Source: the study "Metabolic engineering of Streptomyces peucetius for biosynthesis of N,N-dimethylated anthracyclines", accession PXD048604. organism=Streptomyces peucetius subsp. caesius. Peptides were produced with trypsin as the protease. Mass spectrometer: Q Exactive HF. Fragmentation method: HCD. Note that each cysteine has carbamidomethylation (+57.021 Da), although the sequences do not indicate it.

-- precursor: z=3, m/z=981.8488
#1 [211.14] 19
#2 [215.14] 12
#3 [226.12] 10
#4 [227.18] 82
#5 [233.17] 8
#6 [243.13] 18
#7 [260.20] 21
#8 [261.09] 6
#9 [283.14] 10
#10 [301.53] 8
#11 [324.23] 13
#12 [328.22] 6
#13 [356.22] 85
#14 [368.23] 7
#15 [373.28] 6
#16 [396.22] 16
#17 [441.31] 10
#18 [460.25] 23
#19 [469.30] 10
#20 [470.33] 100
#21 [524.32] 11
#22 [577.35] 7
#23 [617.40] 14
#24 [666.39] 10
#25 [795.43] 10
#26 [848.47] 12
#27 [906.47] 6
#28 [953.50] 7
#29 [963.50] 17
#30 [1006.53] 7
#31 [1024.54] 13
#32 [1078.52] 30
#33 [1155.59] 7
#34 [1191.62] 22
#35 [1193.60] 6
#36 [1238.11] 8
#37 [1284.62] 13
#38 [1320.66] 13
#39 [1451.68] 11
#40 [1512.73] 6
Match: LLEIPQGLKAAEGTAMELDDCAFPLLK, 0.99
PTMs: only the fixed ones | Molecular formula: C131H215N31O41S2 | Calculated monoisotopic mass: 2942.5133 Da | Precursor mass error: +3.8 ppm | Backbone bonds with an ion: 13 of 26 | Source protein: Malate dehydrogenase (mdh, A0ABY6IAB7)
Marked peaks:
211.14	int(IP)
215.14	int(LE-CO)
226.12	int(PQ)
227.18	b2
243.13	int(LE)
260.20	y2
261.09	int(ME)
283.14	int(PQG)
324.23	int(PLL)
328.22	a3
356.22	b3
373.28	y3
396.22	int(IPQG)
441.31	a4
469.30	b4
470.33	y4
524.32	int(PQGLK)
617.40	y5
848.47	y7
963.50	y8
1078.52	y9
1191.62	y10
1238.11	y23 2+
1320.66	y11
1451.68	y12